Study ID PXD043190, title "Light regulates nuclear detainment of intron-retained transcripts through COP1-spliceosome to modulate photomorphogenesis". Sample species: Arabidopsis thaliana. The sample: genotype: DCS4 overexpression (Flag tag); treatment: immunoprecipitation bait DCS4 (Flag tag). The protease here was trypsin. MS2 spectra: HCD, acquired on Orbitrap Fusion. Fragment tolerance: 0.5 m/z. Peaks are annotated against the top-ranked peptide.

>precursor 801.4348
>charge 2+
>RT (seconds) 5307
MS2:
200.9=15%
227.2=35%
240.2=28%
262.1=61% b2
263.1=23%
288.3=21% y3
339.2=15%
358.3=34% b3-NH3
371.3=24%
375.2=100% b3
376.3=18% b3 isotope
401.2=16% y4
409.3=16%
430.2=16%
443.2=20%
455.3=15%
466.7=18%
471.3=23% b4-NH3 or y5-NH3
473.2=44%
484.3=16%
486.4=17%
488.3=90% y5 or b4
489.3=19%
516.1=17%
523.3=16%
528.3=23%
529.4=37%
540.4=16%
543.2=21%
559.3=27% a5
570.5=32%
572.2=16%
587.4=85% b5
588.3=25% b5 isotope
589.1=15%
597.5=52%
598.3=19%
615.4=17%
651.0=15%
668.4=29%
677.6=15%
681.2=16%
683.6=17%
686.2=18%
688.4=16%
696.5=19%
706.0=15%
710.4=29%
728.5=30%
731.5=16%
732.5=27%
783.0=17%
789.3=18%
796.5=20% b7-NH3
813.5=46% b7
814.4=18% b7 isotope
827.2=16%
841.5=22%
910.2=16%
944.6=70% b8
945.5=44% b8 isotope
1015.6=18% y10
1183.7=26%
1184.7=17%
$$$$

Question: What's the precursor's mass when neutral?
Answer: It is 1600.855 Da, since (m/z − 1.00728) × 2 gives that value.

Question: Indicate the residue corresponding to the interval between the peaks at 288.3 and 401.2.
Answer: That is a gap of 112.9, so it matches leucine or isoleucine (L/I) (residue mass 113.1).

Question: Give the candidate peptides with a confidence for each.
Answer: NM(ox)IIVPEMIGSIIGV (confidence 0.98)

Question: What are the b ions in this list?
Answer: b2, b3, b5, b7 and b8.